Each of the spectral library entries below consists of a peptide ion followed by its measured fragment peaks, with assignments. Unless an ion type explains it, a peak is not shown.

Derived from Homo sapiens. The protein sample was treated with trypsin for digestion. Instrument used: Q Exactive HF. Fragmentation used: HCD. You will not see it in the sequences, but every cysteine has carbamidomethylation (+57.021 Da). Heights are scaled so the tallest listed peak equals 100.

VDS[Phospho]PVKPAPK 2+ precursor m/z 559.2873
```text
> (129.103, 26) (y1-18)
> (130.087, 4) (y1-17)
> (147.113, 9) (y1)
> (187.108, 6) (a2)
> (215.103, 8) (b2)
> (226.155, 8) (y2-18)
> (244.166, 32) (y2)
> (266.150, 5) (internal PAP)
> (284.124, 14) (b3-98)
> (368.740, 14) (y7^2)
> (381.176, 4) (b4-98)
> (382.101, 7) (b3)
> (394.246, 20) (y4-18)
> (403.251, 100) (y8-98^2)
> (412.255, 28) (y4)
> (452.239, 11) (y8^2)
> (460.764, 45) (y9-98^2)
> (480.246, 5) (b5-98)
> (493.313, 4) (internal PVKPA)
> (501.242, 6) (y9-17^2)
> (509.753, 14) (y9^2)
> (510.298, 100) (prec-98^2)
> (540.351, 13) (y5)
> (608.340, 6) (b6-98)
> (706.321, 5) (b6)
> (736.474, 25) (y7)
> (776.432, 6) (b8-98)
> (805.494, 8) (y8-98)
> (874.406, 6) (b8)
> (920.521, 6) (y9-98)
```
Conf.: 99%